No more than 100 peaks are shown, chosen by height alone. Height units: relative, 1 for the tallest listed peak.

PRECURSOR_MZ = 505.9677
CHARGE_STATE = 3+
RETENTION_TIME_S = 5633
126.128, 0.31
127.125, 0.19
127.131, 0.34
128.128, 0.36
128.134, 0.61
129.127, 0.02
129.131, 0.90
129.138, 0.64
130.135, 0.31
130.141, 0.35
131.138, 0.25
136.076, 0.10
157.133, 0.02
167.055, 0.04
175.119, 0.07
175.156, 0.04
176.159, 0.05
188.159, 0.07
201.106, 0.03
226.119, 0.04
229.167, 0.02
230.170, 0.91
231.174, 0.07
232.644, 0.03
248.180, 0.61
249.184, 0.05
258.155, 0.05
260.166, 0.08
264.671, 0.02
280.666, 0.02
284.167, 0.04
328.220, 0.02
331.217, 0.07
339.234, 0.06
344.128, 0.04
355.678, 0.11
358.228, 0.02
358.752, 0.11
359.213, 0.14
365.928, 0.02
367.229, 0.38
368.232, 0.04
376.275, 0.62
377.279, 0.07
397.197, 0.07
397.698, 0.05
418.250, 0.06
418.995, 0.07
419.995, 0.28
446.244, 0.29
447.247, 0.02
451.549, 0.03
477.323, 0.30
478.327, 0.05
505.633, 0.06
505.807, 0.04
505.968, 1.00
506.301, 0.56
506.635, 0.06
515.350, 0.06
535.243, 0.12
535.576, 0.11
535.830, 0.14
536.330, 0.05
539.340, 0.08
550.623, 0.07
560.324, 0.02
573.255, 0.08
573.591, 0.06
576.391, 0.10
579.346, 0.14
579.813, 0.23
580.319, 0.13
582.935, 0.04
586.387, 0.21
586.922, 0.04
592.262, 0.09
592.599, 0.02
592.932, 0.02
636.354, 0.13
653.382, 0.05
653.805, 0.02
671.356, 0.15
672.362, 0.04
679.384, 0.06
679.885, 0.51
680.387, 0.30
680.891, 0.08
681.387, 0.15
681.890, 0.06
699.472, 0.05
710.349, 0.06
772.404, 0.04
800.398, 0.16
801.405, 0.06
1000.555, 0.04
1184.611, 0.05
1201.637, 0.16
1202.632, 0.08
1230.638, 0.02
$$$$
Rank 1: (+229.16)-ESPQEIARK(+229.16), probability 0.95
PTMs: a TMT 6/10/11-plex tag on the N-terminus and a TMT 6/10/11-plex tag on K9; Calculated mass: 1514.8822 Da; Precursor mass error: -0.6 ppm; Cleavages seen: 5 of 8; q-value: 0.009; Protein's organism: Homo sapiens; Order taken from the database: P3-Q4, I6-R8
Fragment assignments: 376.275 y1, 358.752 y4^2, 535.830 y7^2, 579.346 y8^2, 359.213 b1, 446.244 b2, 671.356 b4, 800.398 b5, 515.350 y2-NH3, 586.387 y3-NH3, 699.472 y4-NH3, 331.217 a1, 418.250 a2, 772.404 a5, 505.968 precursor^3, 230.170 cleaved tag, 126.128 tag reporter, 127.125 tag reporter, 127.131 tag reporter, 128.128 tag reporter, 128.134 tag reporter, 129.127 tag reporter, 129.131 tag reporter, 129.138 tag reporter, 130.135 tag reporter, 130.141 tag reporter, 131.138 tag reporter, 231.174 cleaved tag iso1, 377.279 y1 iso1, 447.247 b2 iso1, 506.301 precursor^3 iso1, 506.635 precursor^3 iso2, 536.330 y7^2 iso1, 672.362 b4 iso1, 801.405 b5 iso1

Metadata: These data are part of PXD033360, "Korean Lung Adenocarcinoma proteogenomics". Source species: Homo sapiens. Recorded for this sample: material: lung tissue; clinical group: never-smoker lung adenocarcinoma without EGFR or ALK alteration; extract: tryptic peptides, high-pH reversed-phase fraction, global proteome; fraction: 7. Proteins were subjected to digestion with trypsin. Peptides were fragmented with HCD and the spectra were recorded on Q Exactive.